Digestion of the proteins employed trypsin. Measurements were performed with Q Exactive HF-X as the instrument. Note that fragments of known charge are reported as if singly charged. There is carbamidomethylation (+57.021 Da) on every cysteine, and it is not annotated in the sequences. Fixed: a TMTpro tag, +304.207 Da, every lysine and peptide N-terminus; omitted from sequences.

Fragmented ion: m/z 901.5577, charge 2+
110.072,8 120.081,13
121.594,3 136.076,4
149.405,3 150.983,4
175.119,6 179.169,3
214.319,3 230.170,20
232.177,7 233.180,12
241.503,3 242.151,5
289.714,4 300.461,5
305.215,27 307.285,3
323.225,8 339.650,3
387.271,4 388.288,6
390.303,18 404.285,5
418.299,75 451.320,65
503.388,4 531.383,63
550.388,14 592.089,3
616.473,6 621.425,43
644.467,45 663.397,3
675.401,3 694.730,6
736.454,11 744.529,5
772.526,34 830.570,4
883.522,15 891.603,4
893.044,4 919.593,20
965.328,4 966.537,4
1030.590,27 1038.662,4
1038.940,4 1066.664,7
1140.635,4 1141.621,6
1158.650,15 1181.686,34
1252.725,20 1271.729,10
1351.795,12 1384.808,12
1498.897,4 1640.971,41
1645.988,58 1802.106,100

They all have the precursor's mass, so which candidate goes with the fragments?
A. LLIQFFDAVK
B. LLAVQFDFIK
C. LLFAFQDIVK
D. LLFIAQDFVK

Candidate A, LLIQFFDAVK. Count of matched b and y ions: 18 for A, 6 for B, 8 for C and 8 for D.

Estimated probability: 99%
Labelled peaks: 451.320: y1+, 550.388: y2+, 621.425: y3+, 736.454: y4+, 883.522: y5+, 1030.590: y6+, 1158.650: y7+, 1271.729: y8+, 1384.808: y9+, 418.299: b1+, 531.383: b2+, 644.467: b3+, 772.526: b4+, 919.593: b5+, 1066.664: b6+, 1181.686: b7+, 1252.725: b8+, 1351.795: b9+, 1140.635: y7-H2O+, 1141.621: y7-NH3+, 390.303: a1+, 503.388: a2+, 616.473: a3+, 744.529: a4+, 891.603: a5+, 1038.662: a6+, 893.044: parent-NH3++, 1802.106: parent+, 242.151: internal IQ, 120.081: immonium F, 305.215: whole tag